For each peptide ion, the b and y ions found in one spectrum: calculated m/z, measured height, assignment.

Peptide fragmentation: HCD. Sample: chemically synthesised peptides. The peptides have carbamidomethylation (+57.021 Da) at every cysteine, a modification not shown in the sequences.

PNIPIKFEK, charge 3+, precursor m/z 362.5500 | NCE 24
147.11 591 y1
212.10 606 b2
276.16 241 y4(2+)
325.19 706 b3
381.23 675 y6(2+)
422.24 732 b4
423.22 736 y3
437.77 130 y7(2+)
470.27 225 b8(2+)
494.79 124 y8(2+)
535.32 125 b5
551.32 605 y4
664.40 207 y5
761.46 999 y6

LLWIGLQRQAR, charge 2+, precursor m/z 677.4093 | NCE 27
175.12 999 y1
227.18 127 b2
246.16 109 y2
374.21 160 y3
413.25 674 b3
414.74 125 y7(2+)
564.33 610 y9(2+)
828.48 137 y7
1179.70 644 b10

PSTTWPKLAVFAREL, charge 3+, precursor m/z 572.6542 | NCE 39
132.10 226 y1
185.09 183 b2
286.14 67 b3
318.18 57 y5(2+)
387.19 107 b4
417.25 45 y3
488.28 178 y4
523.82 46 y9(2+)
572.35 999 y10(2+)
635.35 444 y5
665.39 58 y11(2+)
734.42 339 y6
798.41 26 b7
805.46 738 y7
918.54 527 y8
1046.64 144 y9
1143.69 434 y10

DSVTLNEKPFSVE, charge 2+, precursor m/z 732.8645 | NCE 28
148.06 558 y1
203.07 324 b2
247.13 439 y2
302.13 287 b3
334.16 97 y3
403.18 673 b4
475.23 8 y8(2+)
481.23 54 y4
492.75 16 b9(2+)
516.27 108 b5
531.78 13 y9(2+)
566.29 11 b10(2+)
578.28 842 y5
582.30 39 y10(2+)
609.80 28 b11(2+)
630.31 49 b6
631.83 20 y11(2+)
659.34 12 b12(2+)
675.35 8 y12(2+)
706.38 423 y6
759.35 169 b7
835.42 291 y7
887.45 48 b8
949.46 999 y8
984.50 22 b9
1062.55 476 y9
1131.57 85 b10
1163.59 624 y10
1218.60 139 b11
1262.66 20 y11
1317.67 31 b12

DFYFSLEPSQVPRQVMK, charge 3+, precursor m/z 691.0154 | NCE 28
147.11 165 y1
263.10 528 b2
278.15 57 y2
426.17 359 b3
536.80 15 y9(2+)
573.23 45 b4
585.33 817 y10(2+)
649.85 347 y11(2+)
660.27 18 b5
661.38 16 y5
706.39 307 y12(2+)
749.91 999 y13(2+)
758.43 124 y6
823.44 819 y14(2+)
857.50 68 y7
904.97 320 y15(2+)
1169.65 142 y10
1298.69 16 y11

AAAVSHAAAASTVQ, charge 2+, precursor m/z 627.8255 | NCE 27
143.08 37 b2
147.08 999 y1
214.12 36 b3
246.14 303 y2
313.19 18 b4
340.18 6 b8(2+)
347.19 41 y3
375.70 48 b9(2+)
400.22 4 b5
411.22 157 b10(2+)
434.22 68 y4
454.73 19 b11(2+)
505.26 33 b12(2+)
505.26 33 y5
537.28 51 b6
554.79 3 b13(2+)
576.30 12 y6
608.32 106 b7
647.34 4 y7
679.35 142 b8
750.39 209 b9
821.43 308 b10
855.43 4 y9
908.46 114 b11
942.46 13 y10
1009.51 129 b12
1041.53 3 y11
1108.57 150 b13
1112.57 3 y12